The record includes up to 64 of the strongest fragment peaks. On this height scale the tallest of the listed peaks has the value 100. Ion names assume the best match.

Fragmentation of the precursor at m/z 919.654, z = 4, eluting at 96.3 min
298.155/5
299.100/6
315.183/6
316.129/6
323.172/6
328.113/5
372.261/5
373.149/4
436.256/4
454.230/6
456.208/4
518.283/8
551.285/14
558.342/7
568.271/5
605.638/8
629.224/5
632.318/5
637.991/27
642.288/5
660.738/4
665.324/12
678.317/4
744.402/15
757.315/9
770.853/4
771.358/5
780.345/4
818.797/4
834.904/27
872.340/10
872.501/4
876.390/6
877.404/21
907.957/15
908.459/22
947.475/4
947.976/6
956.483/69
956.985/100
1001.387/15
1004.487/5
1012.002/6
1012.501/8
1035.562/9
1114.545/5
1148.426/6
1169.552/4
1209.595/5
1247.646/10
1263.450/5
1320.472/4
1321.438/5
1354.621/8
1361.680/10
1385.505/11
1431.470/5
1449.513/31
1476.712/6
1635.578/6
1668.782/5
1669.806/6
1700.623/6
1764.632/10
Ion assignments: {"y3": 372.261, "y4": 558.342, "y6": 744.402, "y7": 872.501, "y8": 1035.562, "y8 2+": 518.283, "y10": 1247.646, "y11": 1361.680, "y12": 1476.712, "y15 2+": 907.957, "y15 3+": 605.638, "y16 2+": 956.483, "y16 3+": 637.991, "b4": 456.208, "b5": 642.288, "b6": 757.315, "b7": 872.340, "b8": 1001.387, "b9": 1148.426, "b10": 1263.450, "b11": 1320.472, "b11 2+": 660.738, "b12": 1449.513, "b13": 1635.578, "b14": 1764.632, "y16-H2O 2+": 947.475, "y16-NH3 2+": 947.976, "y17-H2O 2+": 1012.002, "y17-NH3 2+": 1012.501, "y19-H2O 2+": 1169.552, "b3-H2O": 323.172, "b12-CH4SO": 1385.505, "internal-WK": 315.183, "internal-EW": 316.129, "internal-PDD": 328.113, "internal-GEW": 373.149, "internal-PPQI": 436.256, "internal-PQID": 454.230, "internal-PPQID": 551.285, "internal-PQIDN": 568.271, "internal-PDDWD": 629.224, "internal-PPQIDN": 665.324, "y15 2+ iso1": 908.459, "y16 2+ iso1": 956.985}
Best candidate: KPDDWDDEM(ox)DGEWEPPQIDNPDYKGEWKPK [very high]
Backbone bonds with an ion: 20 of 29
Source protein: Calreticulin (MEDL_18512, A0A8S3R7D4)
Location: 249-278
Organism: Mytilus edulis
Measured neutral mass: 3674.587 Da
Order not fixed by the main ion series: K1-D4, P16-I18, P21-D22, G25-E26, K28-K30

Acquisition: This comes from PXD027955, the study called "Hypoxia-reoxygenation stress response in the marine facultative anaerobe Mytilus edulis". The biological material was derived from Mytilus edulis. Sample conditions: material: digestive gland mitochondria; extract: phosphoprotein enrichment; treatment: normoxic control. Protease: trypsin. These spectra were measured on Q Exactive.